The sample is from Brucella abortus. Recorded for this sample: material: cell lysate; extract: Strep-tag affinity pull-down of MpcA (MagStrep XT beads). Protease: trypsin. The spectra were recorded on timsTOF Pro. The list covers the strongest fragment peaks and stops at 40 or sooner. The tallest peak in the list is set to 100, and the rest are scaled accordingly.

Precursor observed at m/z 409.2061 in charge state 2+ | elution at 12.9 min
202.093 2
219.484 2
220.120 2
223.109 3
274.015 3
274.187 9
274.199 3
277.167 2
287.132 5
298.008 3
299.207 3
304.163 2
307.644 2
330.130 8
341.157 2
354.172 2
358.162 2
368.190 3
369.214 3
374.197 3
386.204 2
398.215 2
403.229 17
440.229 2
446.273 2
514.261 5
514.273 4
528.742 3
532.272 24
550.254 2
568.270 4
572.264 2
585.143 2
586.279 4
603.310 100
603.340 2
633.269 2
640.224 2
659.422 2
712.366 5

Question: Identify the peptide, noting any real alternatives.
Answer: DVAEEVR
Conf.: very high

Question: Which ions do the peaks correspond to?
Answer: 274.187 (y(2)), 403.229 (y(3)), 532.272 (y(4)), 603.310 (y(5)), 386.204 (y(3)-NH3), 514.261 (y(4)-H2O), 586.279 (y(5)-NH3), 330.130 (int(AEE)), 358.162 (int(EEV))

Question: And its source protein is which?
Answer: ATP-dependent helicase (BruAb1_1754, Q57BB2), residues 656 to 662.

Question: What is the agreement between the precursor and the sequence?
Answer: Calc. m/z 409.2061, error -0.1 ppm.